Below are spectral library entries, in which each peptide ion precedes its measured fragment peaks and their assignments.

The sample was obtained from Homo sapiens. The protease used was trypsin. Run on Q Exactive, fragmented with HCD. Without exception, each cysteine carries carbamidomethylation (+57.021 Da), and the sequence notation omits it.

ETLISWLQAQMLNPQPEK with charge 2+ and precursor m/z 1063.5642
147.116:258 [y1];
213.089:276 [b2-18];
215.141:256 [TL internal];
317.220:228;
326.175:630 [b3-18];
344.186:458 [b3];
373.213:872 [y3];
388.262:210;
414.235:170;
526.294:206 [b5-18];
581.278:218;
598.327:999 [y5];
599.312:393;
694.368:212 [y6-18];
695.355:212;
712.371:802 [y6];
825.457:391 [y7];
874.479:204;
956.510:325;
957.501:171;
1001.534:184;
1002.530:194;
1084.560:418 [y9];
1130.611:186;
1155.603:614 [y10];
1156.578:360;
1240.639:197;
1241.632:200;
1257.661:235;
1258.663:319;
1259.644:195;
1266.648:245;
1283.664:701 [y11];
1284.650:472 [b11-17];
1396.752:601 [y12];
1397.721:433 [b12-17];
1472.795:177;
1582.796:253;
1659.819:509;
1669.814:546
Confidence: 0.99